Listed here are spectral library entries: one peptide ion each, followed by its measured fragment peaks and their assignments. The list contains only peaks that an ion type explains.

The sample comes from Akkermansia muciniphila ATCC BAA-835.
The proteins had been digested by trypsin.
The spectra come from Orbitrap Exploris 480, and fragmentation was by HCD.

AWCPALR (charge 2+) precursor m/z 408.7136
159.092	3.3 [immonium W]
169.097	1.2 [internal-PA]
175.119	8.6 [y1]
228.650	6.8 [y4(2+)]
230.129	27.0 [a2]
258.124	24.6 [b2]
262.100	1.3 [internal-WC-CO]
271.177	1.9 [y2-NH3]
272.106	2.8 [internal-CPA]
288.203	1.2 [y2]
290.094	1.5 [internal-WC]
359.240	3.0 [y3]
361.132	1.4 [b3]
385.193	1.2 [internal-CPAL]
439.266	2.9 [y4-NH3]
456.293	49.0 [y4]
542.275	6.7 [y5-NH3]
559.302	100.0 [y5]
745.383	4.6 [y6]
Certainty: 0.99